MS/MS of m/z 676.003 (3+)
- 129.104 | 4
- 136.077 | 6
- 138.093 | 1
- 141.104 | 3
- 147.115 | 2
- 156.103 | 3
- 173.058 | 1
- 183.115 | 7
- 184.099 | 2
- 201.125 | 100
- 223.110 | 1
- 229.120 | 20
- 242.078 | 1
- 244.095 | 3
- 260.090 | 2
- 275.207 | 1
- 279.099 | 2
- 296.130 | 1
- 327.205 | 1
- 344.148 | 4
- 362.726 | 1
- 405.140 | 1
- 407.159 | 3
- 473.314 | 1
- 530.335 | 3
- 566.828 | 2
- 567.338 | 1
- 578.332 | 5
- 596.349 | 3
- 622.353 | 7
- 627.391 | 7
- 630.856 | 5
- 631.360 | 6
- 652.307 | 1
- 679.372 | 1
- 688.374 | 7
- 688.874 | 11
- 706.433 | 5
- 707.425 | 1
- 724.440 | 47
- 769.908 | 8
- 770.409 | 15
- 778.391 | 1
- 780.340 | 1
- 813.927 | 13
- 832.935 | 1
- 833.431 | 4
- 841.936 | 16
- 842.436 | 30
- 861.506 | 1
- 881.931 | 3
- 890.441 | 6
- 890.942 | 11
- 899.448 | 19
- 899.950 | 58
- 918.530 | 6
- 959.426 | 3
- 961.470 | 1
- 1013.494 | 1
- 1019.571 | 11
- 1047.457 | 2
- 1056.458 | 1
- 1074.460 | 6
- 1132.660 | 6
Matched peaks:
147.115,y1+
275.207,y2+
473.314,y4+
530.335,y5+
627.391,y6+
724.440,y7+
362.726,y7++
861.506,y8+
918.530,y9+
1019.571,y10+
1132.660,y11+
566.828,y11++
630.856,y12++
688.374,y13++
769.908,y14++
841.936,y16++
899.448,y17++
229.120,b2+
344.148,b3+
129.104,y1-H2O+
706.433,y7-H2O+
707.425,y7-NH3+
622.353,y12-NH3++
679.372,y13-H2O++
832.935,y16-H2O++
833.431,y16-NH3++
890.441,y17-H2O++
890.942,y17-NH3++
201.125,a2+
173.058,int(DG)
242.078,int(DGS-H2O)
244.095,int(DQ)
260.090,int(DGS)
279.099,int(YD)
327.205,int(PTK)
407.159,int(YDQ)
578.332,int(PPGPTK)
136.077,Imm-Y
631.360,y12++ 13C
688.874,y13++ 13C
770.409,y14++ 13C
842.436,y16++ 13C
Best hit: DLDGSYDQLTGHPPGPTKK (confidence 99%)
PTMs: none; Chemical formula: C88H136N24O31; Source protein: A-type potassium channel modulatory protein KCNIP2 (KCNIP2, Q9NS61); Protein positions: 15-33; Species: Homo sapiens; Neutral mass: 2024.987 Da

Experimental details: Origin (species): Homo sapiens. The proteins had been digested by trypsin. Fragmentation was done with HCD.